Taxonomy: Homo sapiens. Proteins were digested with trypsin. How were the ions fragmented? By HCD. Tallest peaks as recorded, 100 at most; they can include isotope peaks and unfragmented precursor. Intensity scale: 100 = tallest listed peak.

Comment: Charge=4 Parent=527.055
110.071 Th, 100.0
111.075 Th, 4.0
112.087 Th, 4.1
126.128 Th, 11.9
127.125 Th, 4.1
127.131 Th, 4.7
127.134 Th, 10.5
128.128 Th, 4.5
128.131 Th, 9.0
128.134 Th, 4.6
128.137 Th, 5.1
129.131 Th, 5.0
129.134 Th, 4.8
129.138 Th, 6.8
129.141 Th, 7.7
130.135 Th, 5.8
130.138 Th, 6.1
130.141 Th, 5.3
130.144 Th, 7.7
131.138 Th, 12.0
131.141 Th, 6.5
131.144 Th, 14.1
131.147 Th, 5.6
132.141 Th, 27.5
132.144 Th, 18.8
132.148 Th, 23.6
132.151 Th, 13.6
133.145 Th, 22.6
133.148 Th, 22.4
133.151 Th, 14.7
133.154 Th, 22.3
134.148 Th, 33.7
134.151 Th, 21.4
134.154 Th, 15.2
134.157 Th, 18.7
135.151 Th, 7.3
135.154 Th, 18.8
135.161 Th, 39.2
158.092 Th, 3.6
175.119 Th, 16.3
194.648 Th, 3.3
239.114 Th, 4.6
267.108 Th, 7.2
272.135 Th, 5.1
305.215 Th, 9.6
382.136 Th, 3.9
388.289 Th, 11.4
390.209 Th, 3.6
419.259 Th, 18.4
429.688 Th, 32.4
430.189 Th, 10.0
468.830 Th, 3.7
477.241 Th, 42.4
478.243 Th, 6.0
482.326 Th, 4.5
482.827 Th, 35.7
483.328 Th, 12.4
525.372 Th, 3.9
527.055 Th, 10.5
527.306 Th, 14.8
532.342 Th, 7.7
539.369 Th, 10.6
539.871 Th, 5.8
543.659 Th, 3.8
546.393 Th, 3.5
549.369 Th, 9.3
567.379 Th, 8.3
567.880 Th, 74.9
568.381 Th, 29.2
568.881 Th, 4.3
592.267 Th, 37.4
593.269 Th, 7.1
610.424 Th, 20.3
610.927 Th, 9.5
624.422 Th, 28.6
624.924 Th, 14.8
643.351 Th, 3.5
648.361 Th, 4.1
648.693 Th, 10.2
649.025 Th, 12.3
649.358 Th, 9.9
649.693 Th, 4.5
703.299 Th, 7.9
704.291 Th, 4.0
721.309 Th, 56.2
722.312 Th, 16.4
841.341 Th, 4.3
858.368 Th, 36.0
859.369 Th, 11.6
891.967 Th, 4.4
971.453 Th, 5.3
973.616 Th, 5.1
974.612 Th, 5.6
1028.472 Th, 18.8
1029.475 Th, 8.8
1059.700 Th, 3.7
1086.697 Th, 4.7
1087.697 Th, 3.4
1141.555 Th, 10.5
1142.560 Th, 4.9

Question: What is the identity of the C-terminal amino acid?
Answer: R, arginine.

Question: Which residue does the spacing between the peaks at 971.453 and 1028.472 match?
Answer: The distance between the peaks is 57.019, which fits the residue mass of glycine (G), 57.021.

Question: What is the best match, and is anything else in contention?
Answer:
1. [TMTpro]-NLK[TMTpro]LGIHEDSTNR | very high, 99%

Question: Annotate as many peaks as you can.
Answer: 110.071 [imm H], 567.880 [b5++], 721.309 [y6], 477.241 [y4], 135.161 [tag reporter], 592.267 [y5], 858.368 [y7], 482.827 [b3++], 134.148 [tag reporter], 429.688 [y7++], 568.381 [b5++ 13C], 624.422 [b6++], 132.141 [tag reporter], 132.148 [tag reporter], 133.145 [tag reporter], 133.148 [tag reporter], 133.154 [tag reporter], 134.151 [tag reporter], 135.154 [tag reporter], 1028.472 [y9], 132.144 [tag reporter], 134.157 [tag reporter], 419.259 [b1], 722.312 [y6 13C], 175.119 [y1], 134.154 [tag reporter], 624.924 [b6++ 13C], 527.306 [parent++++ 13C], 133.151 [tag reporter], 131.144 [tag reporter], 132.151 [tag reporter], 483.328 [b3++ 13C], 131.138 [tag reporter], 126.128 [tag reporter], 859.369 [y7 13C], 539.369 [b4++], 527.055 [parent++++], 127.134 [tag reporter], 1141.555 [y10], 430.189 [y7++ 13C], 305.215 [intact tag], 128.131 [tag reporter], 1029.475 [y9 13C], 703.299 [y6-H2O], 129.141 [tag reporter], 130.144 [tag reporter], 532.342 [b2], 135.151 [tag reporter], 267.108 [int(HE)], 593.269 [y5 13C], 129.138 [tag reporter], 131.141 [tag reporter], 130.138 [tag reporter], 478.243 [y4 13C], 130.135 [tag reporter], 539.871 [b4++ 13C], 131.147 [tag reporter], 971.453 [y8], 130.141 [tag reporter], 272.135 [y2-NH3], 128.137 [tag reporter], 129.131 [tag reporter], 1142.560 [y10 13C], 129.134 [tag reporter], 127.131 [tag reporter], 128.134 [tag reporter], 239.114 [int(HE-CO)], 128.128 [tag reporter], 568.881 [b5++ 13C2], 841.341 [y7-NH3], 112.087 [imm R-NH3], 127.125 [tag reporter], 111.075 [imm H 13C], 704.291 [y6-NH3], 382.136 [int(HED)], 543.659 [b9+++], 390.209 [y3], 158.092 [y1-NH3], 546.393 [int(LK[TMTpro])]